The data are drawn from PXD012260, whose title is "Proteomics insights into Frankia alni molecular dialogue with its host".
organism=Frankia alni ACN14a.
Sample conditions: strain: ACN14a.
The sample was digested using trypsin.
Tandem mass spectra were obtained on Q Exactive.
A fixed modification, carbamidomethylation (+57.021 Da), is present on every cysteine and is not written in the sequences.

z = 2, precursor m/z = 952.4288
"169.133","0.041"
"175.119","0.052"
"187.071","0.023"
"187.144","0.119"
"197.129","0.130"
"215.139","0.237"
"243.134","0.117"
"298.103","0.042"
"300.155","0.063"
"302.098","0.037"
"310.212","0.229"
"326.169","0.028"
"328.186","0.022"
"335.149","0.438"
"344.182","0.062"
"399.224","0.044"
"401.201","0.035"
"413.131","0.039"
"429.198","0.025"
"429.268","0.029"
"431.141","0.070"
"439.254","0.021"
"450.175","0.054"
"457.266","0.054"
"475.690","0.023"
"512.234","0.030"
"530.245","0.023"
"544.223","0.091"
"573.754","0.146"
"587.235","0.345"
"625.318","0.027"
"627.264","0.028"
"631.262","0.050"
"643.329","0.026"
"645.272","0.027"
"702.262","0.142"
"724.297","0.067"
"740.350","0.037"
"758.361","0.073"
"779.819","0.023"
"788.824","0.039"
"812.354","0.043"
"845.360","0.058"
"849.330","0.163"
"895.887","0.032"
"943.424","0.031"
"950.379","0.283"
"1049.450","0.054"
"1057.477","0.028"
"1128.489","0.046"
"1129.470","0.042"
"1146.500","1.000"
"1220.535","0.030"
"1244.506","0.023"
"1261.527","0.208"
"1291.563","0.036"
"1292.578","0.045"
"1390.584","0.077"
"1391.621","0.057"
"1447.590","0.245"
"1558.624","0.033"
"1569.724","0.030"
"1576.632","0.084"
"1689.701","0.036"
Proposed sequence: LTLEGEDPVTFDHDCR
Certainty: 0.99
Calculated monoisotopic mass: 1902.8418 Da
Error: +0.7 ppm
Intensity explained: 87%
Bond coverage: 14 of 15
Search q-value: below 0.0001
Source protein: Succinate dehydrogenase iron-sulfur protein (sdhB, Q0RE26)
Protein positions: 44-59
Taxon: Frankia alni
Observed mass: 1902.843 Da
Stretches of unproven order: G5-E6
Marked peaks:
* 175.12 = y1
* 187.07 = int. EG
* 187.14 = a2
* 197.13 = b2-H2O
* 215.14 = b2
* 243.13 = int. LE
* 300.16 = int. LEG
* 302.10 = int. GED
* 310.21 = b3-H2O
* 326.17 = int. TLE-H2O
* 335.15 = y2
* 344.18 = int. TLE
* 401.20 = int. TLEG
* 429.20 = int. LEGE
* 429.27 = a4
* 431.14 = int. EGED
* 439.25 = b4-H2O
* 450.18 = y3
* 457.27 = b4
* 573.75 = y9(2+)
* 587.24 = y4
* 625.32 = b6-H2O
* 631.26 = y10(2+)
* 643.33 = b6
* 702.26 = y5
* 724.30 = y12(2+)
* 740.35 = b7-H2O
* 758.36 = b7
* 779.82 = y13-H2O(2+)
* 788.82 = y13(2+)
* 845.36 = y14(2+)
* 849.33 = y6
* 895.89 = y15(2+)
* 943.42 = precursor-H2O(2+)
* 950.38 = y7
* 1049.45 = y8
* 1128.49 = y9-H2O
* 1129.47 = y9-NH3
* 1146.50 = y9
* 1244.51 = y10-NH3
* 1261.53 = y10
* 1447.59 = y12
* 1558.62 = y13-H2O
* 1576.63 = y13